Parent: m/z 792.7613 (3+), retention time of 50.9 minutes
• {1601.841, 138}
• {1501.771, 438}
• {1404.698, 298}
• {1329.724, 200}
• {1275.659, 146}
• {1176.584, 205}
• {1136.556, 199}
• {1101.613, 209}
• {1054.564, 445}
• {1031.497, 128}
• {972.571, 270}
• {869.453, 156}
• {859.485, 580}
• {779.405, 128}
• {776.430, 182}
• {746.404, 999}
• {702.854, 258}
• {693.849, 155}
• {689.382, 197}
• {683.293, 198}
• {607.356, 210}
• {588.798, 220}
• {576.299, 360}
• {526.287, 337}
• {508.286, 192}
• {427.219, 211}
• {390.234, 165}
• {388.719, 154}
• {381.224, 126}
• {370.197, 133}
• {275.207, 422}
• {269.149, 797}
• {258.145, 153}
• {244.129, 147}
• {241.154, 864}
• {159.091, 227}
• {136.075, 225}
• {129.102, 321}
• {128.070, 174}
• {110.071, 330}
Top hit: [+26.0157]-IETGVIHVGDEVELLGLGEDKK (moderate)
Identified fragments: Imm-H at 110.071, y1-H2O at 129.102, a2 at 241.154, int. DK at 244.129, int. TGV at 258.145, b2 at 269.149, y2 at 275.207, b3 at 370.197, b7++ at 388.719, y3 at 390.234, b4 at 427.219, b5 at 526.287, y5 at 576.299, b11++ at 588.798, y6 at 689.382, b13-H2O++ at 693.849, b13++ at 702.854, y7 at 746.404, b7 at 776.430, y8 at 859.485, y16++ at 869.453, y9 at 972.571, y20++ at 1054.564, y10 at 1101.613, b11 at 1176.584, b12 at 1275.659, y12 at 1329.724, b13 at 1404.698, y14 at 1501.771

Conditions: The sample comes from Prevotella intermedia ATCC 25611 = DSM 20706. Anaerobic culture 24 h; membrane, vesicle and culture fluid fractions; partial TFMS deglycosylation; SDS-PAGE into 12 gel segments, in-gel trypsin digestion; nanoLC-MS/MS on Orbitrap Fusion Lumos with FAIMS (-25/-45 V), HCD and targeted CID. The sample: strain: ATCC 25611; medium: brain-heart infusion and tryptic soy broth with hemin, vitamin K and cysteine; time: 24 h growth. Cleaved with trypsin. Data acquired on Orbitrap Fusion Lumos.